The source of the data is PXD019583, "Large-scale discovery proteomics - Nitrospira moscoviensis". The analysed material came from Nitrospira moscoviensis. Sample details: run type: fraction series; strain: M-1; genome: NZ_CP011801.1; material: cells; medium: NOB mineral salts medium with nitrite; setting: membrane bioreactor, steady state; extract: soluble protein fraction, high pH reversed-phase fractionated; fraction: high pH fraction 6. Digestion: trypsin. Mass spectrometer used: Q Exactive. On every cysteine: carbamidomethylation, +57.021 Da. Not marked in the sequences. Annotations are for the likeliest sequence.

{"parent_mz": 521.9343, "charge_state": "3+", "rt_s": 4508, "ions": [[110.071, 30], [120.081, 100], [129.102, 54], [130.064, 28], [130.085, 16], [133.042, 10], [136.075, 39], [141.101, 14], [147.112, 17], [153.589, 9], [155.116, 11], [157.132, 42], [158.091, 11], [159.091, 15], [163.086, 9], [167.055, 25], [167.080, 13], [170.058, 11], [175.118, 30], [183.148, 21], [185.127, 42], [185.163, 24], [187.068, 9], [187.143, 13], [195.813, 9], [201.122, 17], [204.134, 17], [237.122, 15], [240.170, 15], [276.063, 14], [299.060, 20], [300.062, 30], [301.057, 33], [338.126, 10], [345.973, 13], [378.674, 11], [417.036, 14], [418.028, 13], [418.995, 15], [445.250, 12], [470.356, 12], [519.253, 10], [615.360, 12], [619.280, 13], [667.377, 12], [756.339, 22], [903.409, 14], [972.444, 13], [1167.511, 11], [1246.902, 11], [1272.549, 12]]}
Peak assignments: 175.118 -> y1; 619.280 -> y4; 756.339 -> y5; 378.674 -> y5++; 903.409 -> y6; 1167.511 -> y8; 185.127 -> b2; 158.091 -> y1-NH3; 157.132 -> a2; 110.071 -> imm. H; 120.081 -> imm. F; 136.075 -> imm. Y; 159.091 -> imm. W
Call: IALVTYFHEEWR
How sure: firm, 99%
Alternatives: nothing close
PTMs: none
Share of listed intensity explained: 38%
Bond coverage: 6 of 11
Measured neutral mass: 1562.781 Da
Order taken from the database: I1-A2, L3-V4, T5-Y6, E9-W11